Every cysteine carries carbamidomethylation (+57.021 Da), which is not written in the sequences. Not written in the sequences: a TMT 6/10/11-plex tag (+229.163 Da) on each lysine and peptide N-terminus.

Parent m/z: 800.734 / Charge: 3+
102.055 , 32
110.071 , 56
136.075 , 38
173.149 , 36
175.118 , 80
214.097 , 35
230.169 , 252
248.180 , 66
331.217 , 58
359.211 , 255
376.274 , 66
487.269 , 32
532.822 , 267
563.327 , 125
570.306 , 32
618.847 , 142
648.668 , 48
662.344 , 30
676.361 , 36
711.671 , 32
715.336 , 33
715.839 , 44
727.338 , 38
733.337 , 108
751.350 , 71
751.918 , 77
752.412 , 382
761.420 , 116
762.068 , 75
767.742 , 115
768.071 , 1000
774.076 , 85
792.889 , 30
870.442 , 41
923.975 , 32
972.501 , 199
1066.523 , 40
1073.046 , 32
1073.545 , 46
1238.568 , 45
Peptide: EPPTLDS[Phospho]DGDGSKPPPPR (60%); else EPPT[Phospho]LDSDGDGSKPPPPR (30%)
Protein: Uncharacterized protein (LOC110439911, A0AC58G2E8); Location: 13-30; Organism: Danio rerio; Precursor neutral mass: 2399.180 Da
Peak labels for the first candidate:
102.055 , 32 <imm E>
110.071 , 56 <n/a>
136.075 , 38 <n/a>
173.149 , 36 <n/a>
175.118 , 80 <y1>
214.097 , 35 <n/a>
230.169 , 252 <whole tag>
248.180 , 66 <n/a>
331.217 , 58 <a1>
359.211 , 255 <b1>
376.274 , 66 <n/a>
487.269 , 32 <n/a>
532.822 , 267 <y8^2+>
563.327 , 125 <y5>
570.306 , 32 <n/a>
618.847 , 142 <y10^2+>
648.668 , 48 <n/a>
662.344 , 30 <n/a>
676.361 , 36 <y11^2+>
711.671 , 32 <n/a>
715.336 , 33 <n/a>
715.839 , 44 <n/a>
727.338 , 38 <n/a>
733.337 , 108 <n/a>
751.350 , 71 <y12-NH3^2+>
751.918 , 77 <n/a>
752.412 , 382 <n/a>
761.420 , 116 <n/a>
762.068 , 75 <n/a>
767.742 , 115 <n/a>
768.071 , 1000 <precursor-H3PO4^3+>
774.076 , 85 <n/a>
792.889 , 30 <n/a>
870.442 , 41 <b13-H3PO4^2+>
923.975 , 32 <y16-H3PO4^2+>
972.501 , 199 <y17-H3PO4^2+>
1066.523 , 40 <b8-H3PO4>
1073.046 , 32 <n/a>
1073.545 , 46 <n/a>
1238.568 , 45 <b10-H3PO4>

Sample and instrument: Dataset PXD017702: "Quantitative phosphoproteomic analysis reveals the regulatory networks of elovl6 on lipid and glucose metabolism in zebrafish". The analysed material came from Danio rerio. The study asks how loss of the fatty acid elongase elovl6 rewires lipid and glucose metabolism in zebrafish liver. Livers of wild-type and elovl6 knockout fish (three fish pooled per sample, three samples per genotype) were analysed by transcriptomics, TMT proteomics and TMT phosphoproteomics. These runs are high-pH fractions of one TMT-labelled, phosphopeptide-enriched pool holding both genotypes. The sample was digested using trypsin. Acquisition: HCD on Q Exactive Plus.